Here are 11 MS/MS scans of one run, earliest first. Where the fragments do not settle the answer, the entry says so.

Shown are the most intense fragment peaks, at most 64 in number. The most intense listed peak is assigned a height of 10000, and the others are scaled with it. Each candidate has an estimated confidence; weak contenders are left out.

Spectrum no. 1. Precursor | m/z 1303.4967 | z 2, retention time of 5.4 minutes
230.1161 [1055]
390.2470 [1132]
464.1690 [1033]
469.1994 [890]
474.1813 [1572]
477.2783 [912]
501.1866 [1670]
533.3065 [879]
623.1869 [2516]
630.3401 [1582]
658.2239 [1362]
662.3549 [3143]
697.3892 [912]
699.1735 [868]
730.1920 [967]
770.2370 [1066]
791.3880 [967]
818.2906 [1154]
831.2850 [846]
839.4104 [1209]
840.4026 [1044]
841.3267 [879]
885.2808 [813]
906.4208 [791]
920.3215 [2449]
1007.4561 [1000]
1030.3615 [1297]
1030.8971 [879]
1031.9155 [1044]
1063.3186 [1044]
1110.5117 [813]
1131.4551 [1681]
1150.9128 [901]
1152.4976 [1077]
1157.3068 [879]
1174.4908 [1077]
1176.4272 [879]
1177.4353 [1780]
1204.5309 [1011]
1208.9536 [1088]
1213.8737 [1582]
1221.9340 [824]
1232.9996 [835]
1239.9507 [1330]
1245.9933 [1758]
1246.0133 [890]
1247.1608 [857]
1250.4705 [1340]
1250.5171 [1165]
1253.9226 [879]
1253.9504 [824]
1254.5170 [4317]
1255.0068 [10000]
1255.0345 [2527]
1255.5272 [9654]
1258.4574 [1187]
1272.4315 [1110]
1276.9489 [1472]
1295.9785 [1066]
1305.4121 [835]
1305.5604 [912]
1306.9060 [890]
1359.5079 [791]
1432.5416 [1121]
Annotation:
y5 533.3065
y6 662.3549
y7 791.3880
y9 1007.4561
y19^2+ 1131.4551
b2 230.1161
b10 1176.4272
b12 1432.5416
y11-H3PO4 1204.5309
b6-H2O 658.2239
b9-NH3 1030.3615
b21-NH3^2+ 1221.9340
prec-H3PO4^2+ 1254.5170
Assignment: TQDSDENEQEQQS[+79.9663]DTEEGSNKK
Confidence: 80%
Alternatives: TQDSDENEQEQQSDT[+79.9663]EEGSNKK (5%)

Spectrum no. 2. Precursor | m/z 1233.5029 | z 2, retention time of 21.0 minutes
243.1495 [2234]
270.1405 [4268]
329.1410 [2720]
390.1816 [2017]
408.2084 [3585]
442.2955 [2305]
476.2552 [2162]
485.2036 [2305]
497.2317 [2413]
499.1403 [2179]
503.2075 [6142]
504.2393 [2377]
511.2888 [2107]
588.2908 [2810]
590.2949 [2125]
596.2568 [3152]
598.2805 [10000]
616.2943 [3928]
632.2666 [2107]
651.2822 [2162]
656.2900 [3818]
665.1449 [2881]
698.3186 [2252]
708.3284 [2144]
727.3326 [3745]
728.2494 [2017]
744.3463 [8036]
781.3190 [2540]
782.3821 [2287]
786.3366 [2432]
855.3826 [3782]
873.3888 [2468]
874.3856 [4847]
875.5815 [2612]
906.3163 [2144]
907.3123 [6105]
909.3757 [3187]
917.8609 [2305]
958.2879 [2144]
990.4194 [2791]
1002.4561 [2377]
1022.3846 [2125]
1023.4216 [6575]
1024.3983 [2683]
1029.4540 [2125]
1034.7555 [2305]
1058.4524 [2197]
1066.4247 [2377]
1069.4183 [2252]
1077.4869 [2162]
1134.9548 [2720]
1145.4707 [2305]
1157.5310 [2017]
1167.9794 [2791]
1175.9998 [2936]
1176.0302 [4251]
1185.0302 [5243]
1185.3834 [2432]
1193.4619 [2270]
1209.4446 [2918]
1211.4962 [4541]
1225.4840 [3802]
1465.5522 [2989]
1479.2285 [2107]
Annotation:
y4 408.2084
y8 906.3163
y14 1465.5522
y20^2+ 1069.4183
b3 329.1410
b5 503.2075
b6 616.2943
b7 744.3463
b8 873.3888
b10 1058.4524
b11 1157.5310
y9-H3PO4 909.3757
y10-H3PO4 1023.4216
y12-H3PO4 1211.4962
b5-H2O 485.2036
b6-H2O 598.2805
b7-NH3 727.3326
b8-H2O 855.3826
a6 588.2908
Assignment: AQESSIQEQGVTSNTSDS[+79.9663]ESSSK
Confidence: 65%
Alternatives: AQESSIQEQGVTSNTS[+79.9663]DSESSSK (25%)

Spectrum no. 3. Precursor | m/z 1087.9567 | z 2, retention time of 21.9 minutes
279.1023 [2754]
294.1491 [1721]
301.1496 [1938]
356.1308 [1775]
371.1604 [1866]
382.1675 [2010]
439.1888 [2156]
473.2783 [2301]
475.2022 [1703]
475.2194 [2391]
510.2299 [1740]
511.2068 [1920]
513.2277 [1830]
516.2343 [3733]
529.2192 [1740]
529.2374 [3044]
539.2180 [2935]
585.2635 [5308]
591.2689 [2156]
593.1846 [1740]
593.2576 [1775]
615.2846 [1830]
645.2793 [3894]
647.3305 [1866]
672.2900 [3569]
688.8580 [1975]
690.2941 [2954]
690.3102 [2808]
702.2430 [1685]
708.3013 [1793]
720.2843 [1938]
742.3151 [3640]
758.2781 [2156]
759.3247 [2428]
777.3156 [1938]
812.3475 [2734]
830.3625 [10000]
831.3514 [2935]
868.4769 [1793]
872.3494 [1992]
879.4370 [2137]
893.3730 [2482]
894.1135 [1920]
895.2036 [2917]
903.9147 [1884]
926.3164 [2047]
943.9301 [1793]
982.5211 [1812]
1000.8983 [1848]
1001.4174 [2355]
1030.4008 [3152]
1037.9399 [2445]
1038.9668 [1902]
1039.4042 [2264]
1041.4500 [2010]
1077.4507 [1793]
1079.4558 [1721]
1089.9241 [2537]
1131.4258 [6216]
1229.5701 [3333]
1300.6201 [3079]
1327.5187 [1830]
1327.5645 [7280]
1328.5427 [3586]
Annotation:
y6 758.2781
y12 1327.5645
b5 475.2194
b8 690.3102
y13-H3PO4 1300.6201
b4-NH3 371.1604
b7-H2O 585.2635
b9-H2O 759.3247
b10-H2O 830.3625
b10-NH3 831.3514
prec-NH3^2+ 1079.4558
Assignment: SSVNSAGSSAPVSTANS[+79.9663]TEDAR
Confidence: 70%
Alternatives: SSVNSAGSSAPVSTANST[+79.9663]EDAR (10%)

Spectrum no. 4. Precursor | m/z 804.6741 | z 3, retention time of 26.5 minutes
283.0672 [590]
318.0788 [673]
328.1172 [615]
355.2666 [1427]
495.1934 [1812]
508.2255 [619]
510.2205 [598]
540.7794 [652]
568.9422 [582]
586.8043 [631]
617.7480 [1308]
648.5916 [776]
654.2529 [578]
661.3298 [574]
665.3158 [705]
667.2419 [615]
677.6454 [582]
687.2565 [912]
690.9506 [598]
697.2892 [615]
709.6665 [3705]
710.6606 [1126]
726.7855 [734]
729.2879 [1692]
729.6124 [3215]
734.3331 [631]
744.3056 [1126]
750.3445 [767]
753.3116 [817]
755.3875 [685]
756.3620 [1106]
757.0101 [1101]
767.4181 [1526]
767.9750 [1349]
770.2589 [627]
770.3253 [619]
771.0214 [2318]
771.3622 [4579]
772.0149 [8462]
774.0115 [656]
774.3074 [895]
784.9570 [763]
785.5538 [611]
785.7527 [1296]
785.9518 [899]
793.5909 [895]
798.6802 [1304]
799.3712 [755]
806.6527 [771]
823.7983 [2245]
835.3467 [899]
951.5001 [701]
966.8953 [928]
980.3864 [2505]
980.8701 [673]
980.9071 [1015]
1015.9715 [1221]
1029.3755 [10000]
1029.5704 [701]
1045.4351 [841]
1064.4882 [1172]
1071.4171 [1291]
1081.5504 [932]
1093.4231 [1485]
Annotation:
y6 744.3056
y16^2+ 980.8701
y17^2+ 1029.3755
y18^2+ 1093.4231
b3 355.2666
b7 767.4181
b9 951.5001
b10^2+ 540.7794
b13^2+ 770.3253
y9-H3PO4 1071.4171
y10-H3PO4^2+ 617.7480
y13-H3PO4^2+ 774.3074
y17-H3PO4^2+ 980.3864
prec-H3PO4^3+ 772.0149
prec-H2O^3+ 798.6802
Assignment: LLKPGEEPSEYT[+79.9663]DEEDTKDH
Confidence: 75%
Alternatives: LLKPGEEPSEYTDEEDT[+79.9663]KDH (5%)

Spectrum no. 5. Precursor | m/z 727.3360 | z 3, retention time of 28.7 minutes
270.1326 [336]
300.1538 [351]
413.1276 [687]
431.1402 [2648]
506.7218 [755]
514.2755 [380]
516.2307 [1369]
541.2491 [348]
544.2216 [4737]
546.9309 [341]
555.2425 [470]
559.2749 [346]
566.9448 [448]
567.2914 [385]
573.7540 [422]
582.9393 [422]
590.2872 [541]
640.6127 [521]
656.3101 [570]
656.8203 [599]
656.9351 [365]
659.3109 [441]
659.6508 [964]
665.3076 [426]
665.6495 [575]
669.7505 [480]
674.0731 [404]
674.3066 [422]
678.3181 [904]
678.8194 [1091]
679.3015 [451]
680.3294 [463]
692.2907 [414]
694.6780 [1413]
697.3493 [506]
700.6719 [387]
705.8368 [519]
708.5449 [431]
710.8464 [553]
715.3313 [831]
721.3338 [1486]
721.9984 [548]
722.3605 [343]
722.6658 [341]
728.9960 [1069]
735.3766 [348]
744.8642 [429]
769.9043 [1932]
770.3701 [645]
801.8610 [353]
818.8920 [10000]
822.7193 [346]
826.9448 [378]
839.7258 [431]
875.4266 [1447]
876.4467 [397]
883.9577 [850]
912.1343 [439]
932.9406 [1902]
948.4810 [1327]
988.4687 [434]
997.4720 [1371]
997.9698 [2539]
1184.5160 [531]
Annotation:
y11^2+ 656.3101
y12^2+ 705.8368
y13^2+ 770.3701
y14^2+ 818.8920
y15^2+ 875.4266
y16^2+ 932.9406
b4 431.1402
b5 544.2216
b9 997.4720
y14-H3PO4^2+ 769.9043
y16-H3PO4^2+ 883.9577
y17-H3PO4^2+ 948.4810
y17-H2O^2+ 988.4687
b4-H2O 413.1276
b13-H3PO4^2+ 710.8464
a5 516.2307
prec-H3PO4^3+ 694.6780
prec-H2O^3+ 721.3338
Assignment: GEEDLPEVKPKS[+79.9663]EEEGSLK
Confidence: 85%
Alternatives: GEEDLPEVKPKSEEEGS[+79.9663]LK (15%)

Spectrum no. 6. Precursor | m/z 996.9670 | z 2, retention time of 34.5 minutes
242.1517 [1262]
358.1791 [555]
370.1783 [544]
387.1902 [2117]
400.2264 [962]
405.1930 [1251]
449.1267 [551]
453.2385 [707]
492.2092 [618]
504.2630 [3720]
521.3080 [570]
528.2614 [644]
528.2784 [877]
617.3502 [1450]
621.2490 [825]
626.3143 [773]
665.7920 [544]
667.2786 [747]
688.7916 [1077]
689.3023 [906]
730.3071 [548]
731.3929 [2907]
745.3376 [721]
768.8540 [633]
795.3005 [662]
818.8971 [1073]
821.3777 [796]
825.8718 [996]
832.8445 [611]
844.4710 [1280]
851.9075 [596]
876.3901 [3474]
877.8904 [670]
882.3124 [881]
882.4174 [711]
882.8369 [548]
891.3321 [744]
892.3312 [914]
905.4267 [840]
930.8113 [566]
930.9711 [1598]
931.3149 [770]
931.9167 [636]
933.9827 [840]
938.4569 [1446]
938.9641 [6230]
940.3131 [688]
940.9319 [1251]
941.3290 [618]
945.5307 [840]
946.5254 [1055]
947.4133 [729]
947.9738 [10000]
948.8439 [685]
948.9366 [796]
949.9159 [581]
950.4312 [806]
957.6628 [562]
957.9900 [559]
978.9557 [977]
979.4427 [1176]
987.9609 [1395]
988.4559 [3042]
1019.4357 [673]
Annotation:
y3 405.1930
y4 504.2630
y5 617.3502
y6 731.3929
y7 844.4710
y8 945.5307
y14^2+ 825.8718
y15^2+ 876.3901
b2 242.1517
b5 528.2784
b12^2+ 688.7916
b13^2+ 745.3376
y3-H2O 387.1902
y16-NH3^2+ 931.9167
b4-H2O 453.2385
b8-H3PO4 821.3777
b9-H3PO4 950.4312
prec-H3PO4^2+ 947.9738
prec-H2O^2+ 987.9609
prec-NH3^2+ 988.4559
Assignment: LQTQGSS[+79.9663]HETLNIVEEK
Confidence: 65%
Alternatives: LQTQGS[+79.9663]SHETLNIVEEK (30%)

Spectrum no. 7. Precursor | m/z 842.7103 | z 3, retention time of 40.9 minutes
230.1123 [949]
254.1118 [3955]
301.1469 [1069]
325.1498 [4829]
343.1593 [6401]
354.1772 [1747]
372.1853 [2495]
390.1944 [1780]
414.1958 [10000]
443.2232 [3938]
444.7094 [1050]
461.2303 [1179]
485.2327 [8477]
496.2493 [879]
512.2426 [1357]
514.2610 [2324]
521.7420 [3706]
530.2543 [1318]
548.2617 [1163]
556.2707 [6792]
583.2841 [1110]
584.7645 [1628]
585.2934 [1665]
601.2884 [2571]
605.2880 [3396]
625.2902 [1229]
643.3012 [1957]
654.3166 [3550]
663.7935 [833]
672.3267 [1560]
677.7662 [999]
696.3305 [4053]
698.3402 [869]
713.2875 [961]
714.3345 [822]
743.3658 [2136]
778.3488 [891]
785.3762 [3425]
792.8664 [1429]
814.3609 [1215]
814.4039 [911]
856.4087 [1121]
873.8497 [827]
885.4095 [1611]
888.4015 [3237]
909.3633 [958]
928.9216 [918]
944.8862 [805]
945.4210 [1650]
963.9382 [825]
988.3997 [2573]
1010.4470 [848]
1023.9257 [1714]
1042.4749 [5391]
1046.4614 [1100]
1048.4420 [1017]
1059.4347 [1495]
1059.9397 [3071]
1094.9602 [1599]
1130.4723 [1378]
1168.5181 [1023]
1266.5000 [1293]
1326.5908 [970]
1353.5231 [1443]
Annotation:
y9 1042.4749
y9^2+ 521.7420
y6-H2O^2+ 354.1772
y10-H3PO4^2+ 556.2707
b20-NH3^2+ 1059.9397
Assignment: AAAPPDYSKTRSAS[+79.9663]ETSTPHNTR with an M+1 precursor
Confidence: 10%
Alternatives: AAAPPDYSKTRSASETST[+79.9663]PHNTR with an M+1 precursor (10%); AAAPPDY[+79.9663]SKTRSASETSTPHNTR with an M+1 precursor (10%); DNSPEPNDPEEPQEVSSTPSDKK (5%)

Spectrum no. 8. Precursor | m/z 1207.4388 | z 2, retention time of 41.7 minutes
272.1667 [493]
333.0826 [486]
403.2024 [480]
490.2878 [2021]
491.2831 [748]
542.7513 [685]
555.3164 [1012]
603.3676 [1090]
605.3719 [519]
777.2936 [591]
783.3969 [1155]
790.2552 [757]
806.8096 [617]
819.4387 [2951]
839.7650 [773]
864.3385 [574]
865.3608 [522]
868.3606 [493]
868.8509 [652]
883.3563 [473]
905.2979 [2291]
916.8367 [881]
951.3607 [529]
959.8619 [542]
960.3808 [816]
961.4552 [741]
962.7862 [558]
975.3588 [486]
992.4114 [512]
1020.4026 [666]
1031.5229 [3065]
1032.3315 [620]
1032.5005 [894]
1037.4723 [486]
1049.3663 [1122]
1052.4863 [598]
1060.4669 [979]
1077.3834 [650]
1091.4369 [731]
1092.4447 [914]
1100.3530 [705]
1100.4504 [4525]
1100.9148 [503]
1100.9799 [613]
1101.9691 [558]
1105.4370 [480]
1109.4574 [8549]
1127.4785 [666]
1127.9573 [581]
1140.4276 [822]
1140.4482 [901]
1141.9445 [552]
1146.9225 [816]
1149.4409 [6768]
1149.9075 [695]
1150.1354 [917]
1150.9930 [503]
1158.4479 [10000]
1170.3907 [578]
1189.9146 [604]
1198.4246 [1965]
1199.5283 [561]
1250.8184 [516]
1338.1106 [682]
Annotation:
y4 490.2878
y5 603.3676
y7 819.4387
y9 1031.5229
y15^2+ 916.8367
y19^2+ 1149.9075
b7 905.2979
b9 1049.3663
b16^2+ 962.7862
y19-H3PO4^2+ 1100.9148
b8-H3PO4 864.3385
b9-H3PO4 951.3607
b9-NH3 1032.3315
prec-H3PO4^2+ 1158.4479
prec-H2O^2+ 1198.4246
Assignment: DTYSDRS[+79.9663]GSS[+79.9663]S[+79.9663]PDSEITELK
Confidence: 30%
Alternatives: DTYS[+79.9663]DRSGSS[+79.9663]S[+79.9663]PDSEITELK (20%); DT[+79.9663]YSDRSGSS[+79.9663]S[+79.9663]PDSEITELK (10%); DTYSDRSGS[+79.9663]S[+79.9663]S[+79.9663]PDSEITELK (5%)

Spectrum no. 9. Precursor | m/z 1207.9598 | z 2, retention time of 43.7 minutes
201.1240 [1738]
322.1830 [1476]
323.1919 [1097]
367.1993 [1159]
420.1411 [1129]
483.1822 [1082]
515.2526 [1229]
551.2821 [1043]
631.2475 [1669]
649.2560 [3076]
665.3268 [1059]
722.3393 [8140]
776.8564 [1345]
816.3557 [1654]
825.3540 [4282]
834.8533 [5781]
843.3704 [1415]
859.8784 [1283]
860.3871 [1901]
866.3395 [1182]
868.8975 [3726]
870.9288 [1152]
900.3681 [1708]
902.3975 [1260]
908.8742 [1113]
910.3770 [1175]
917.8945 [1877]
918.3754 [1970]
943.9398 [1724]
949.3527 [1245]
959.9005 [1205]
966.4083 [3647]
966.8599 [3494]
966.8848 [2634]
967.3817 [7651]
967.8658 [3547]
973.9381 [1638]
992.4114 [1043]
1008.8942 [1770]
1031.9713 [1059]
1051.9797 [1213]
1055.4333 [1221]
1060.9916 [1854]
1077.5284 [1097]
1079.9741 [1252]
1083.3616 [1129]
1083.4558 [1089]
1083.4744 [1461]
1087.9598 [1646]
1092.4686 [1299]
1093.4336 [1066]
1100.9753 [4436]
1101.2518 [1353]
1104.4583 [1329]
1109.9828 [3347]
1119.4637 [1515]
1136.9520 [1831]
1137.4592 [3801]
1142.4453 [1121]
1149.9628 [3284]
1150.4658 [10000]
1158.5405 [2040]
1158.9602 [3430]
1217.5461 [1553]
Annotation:
y2 322.1830
y5 665.3268
y6 722.3393
y8 966.4083
y14^2+ 834.8533
y16^2+ 966.8848
b2 201.1240
b4 483.1822
y16-H3PO4^2+ 917.8945
b6-H3PO4 649.2560
prec-H3PO4^2+ 1158.9602
Assignment: LSTT[+79.9663]PS[+79.9663]PTSS[+79.9663]LHEDGVEDFR
Confidence: 15%
Alternatives: LST[+79.9663]TPS[+79.9663]PTSS[+79.9663]LHEDGVEDFR (10%); LS[+79.9663]TTPS[+79.9663]PTSS[+79.9663]LHEDGVEDFR (5%); LSTT[+79.9663]PS[+79.9663]PTS[+79.9663]SLHEDGVEDFR (5%)

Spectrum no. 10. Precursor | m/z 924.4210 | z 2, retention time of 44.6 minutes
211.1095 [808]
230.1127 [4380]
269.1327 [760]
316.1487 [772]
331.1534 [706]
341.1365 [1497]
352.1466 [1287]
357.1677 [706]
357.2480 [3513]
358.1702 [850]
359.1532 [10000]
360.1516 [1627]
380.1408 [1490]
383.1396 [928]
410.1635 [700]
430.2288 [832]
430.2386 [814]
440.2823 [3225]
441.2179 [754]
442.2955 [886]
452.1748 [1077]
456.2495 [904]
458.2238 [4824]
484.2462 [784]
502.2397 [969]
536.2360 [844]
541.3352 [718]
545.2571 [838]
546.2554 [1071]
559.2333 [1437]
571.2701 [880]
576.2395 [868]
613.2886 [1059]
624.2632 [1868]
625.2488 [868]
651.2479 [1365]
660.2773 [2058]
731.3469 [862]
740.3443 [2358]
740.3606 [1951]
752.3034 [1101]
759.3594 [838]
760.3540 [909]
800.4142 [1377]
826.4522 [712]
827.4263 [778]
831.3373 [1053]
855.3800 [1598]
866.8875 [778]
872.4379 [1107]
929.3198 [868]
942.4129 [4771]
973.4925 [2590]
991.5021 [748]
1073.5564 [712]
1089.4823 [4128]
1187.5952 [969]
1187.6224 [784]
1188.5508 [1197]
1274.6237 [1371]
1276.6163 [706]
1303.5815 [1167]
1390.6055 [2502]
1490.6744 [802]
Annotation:
y3 357.2480
y6 740.3606
y7 855.3800
y8 942.4129
y9 1089.4823
y10 1188.5508
y11 1303.5815
y12 1390.6055
b2 230.1127
b3 359.1532
b4 458.2238
b5 545.2571
b6 660.2773
b7 759.3594
y4-H3PO4 440.2823
y5-H3PO4 541.3352
y9-H3PO4 991.5021
y9-H2O^2+ 536.2360
b14-H3PO4 1490.6744
a4 430.2288
int. EVS 316.1487
Assignment: TQEVSDVFSDTTT[+79.9663]PIK
Confidence: 95%

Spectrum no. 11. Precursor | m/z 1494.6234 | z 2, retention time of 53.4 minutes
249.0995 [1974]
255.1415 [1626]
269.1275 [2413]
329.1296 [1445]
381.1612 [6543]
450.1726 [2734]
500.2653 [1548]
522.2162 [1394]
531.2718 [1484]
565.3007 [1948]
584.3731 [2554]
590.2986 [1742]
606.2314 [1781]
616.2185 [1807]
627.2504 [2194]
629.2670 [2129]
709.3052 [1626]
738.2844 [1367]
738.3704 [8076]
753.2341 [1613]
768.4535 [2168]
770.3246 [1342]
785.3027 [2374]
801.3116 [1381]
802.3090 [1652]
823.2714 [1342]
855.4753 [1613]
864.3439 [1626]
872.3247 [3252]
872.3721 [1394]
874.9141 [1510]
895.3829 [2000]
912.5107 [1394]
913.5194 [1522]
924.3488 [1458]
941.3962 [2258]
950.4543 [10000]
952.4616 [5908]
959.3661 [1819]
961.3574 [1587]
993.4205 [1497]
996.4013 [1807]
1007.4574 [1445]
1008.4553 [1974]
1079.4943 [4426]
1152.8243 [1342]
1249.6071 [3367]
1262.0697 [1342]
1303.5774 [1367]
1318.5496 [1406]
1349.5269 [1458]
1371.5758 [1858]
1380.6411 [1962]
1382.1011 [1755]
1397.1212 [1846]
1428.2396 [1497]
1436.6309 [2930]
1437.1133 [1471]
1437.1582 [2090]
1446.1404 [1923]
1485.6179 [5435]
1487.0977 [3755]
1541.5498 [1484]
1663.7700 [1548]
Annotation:
y6 738.3704
y8 950.4543
y9 1079.4943
y11 1249.6071
y16^2+ 874.9141
b6 801.3116
b7 872.3247
b8 959.3661
y25-H3PO4^2+ 1380.6411
b2-H2O 249.0995
b4-H2O 450.1726
b9-CH4SO 1008.4553
prec-NH3^2+ 1485.6179
b6 isotope 802.3090
Assignment: EHNSM[+15.9949]WASLS[+79.9663]SPDAEAVEPDFSSIER with an M+1 precursor
Confidence: 45%
Alternatives: EHNSM[+15.9949]WASLSS[+79.9663]PDAEAVEPDFSSIER with an M+1 precursor (40%)

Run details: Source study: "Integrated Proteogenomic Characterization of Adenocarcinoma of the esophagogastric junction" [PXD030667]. Sample organism: Homo sapiens. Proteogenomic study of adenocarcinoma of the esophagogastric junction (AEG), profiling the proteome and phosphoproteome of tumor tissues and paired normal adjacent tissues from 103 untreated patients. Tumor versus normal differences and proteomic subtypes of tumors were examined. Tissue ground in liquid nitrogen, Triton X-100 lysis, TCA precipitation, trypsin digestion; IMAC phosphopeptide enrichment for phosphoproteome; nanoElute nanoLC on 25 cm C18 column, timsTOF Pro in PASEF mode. Protease: trypsin.